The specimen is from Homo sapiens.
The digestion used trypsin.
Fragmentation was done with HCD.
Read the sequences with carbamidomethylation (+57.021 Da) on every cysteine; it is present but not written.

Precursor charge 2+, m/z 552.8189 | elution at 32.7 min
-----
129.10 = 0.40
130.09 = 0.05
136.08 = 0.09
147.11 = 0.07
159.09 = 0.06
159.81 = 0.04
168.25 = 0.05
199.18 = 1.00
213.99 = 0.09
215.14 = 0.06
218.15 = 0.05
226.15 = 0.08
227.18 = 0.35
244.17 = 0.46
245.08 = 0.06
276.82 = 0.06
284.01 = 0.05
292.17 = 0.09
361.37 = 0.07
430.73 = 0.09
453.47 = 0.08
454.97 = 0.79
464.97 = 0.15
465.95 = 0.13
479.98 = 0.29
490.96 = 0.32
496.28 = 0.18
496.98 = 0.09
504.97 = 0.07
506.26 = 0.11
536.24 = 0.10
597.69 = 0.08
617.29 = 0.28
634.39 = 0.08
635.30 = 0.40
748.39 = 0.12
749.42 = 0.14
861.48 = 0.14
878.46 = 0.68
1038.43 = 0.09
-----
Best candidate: LLEDYKVPK [secure]
Chemical formula: C52H85N11O15; Precursor error: +0.5 ppm; Cleavages seen: 5 of 8; Organism: Homo sapiens; Order taken from the database: Y5-V7
Matched peaks: a2 (199.18) | y7 (878.46) | y2 (244.17) | y1-H2O (129.10) | b2 (227.18) | y6 (749.42) | b7 (861.48) | internal-DYKV (506.26) | internal-EDYK (536.24) | y7-H2O(2+) (430.73) | imm. Y (136.08) | internal-YK (292.17) | y2-H2O (226.15) | y5 (634.39) | y1 (147.11) | internal-ED (245.08) | y1-NH3 (130.09)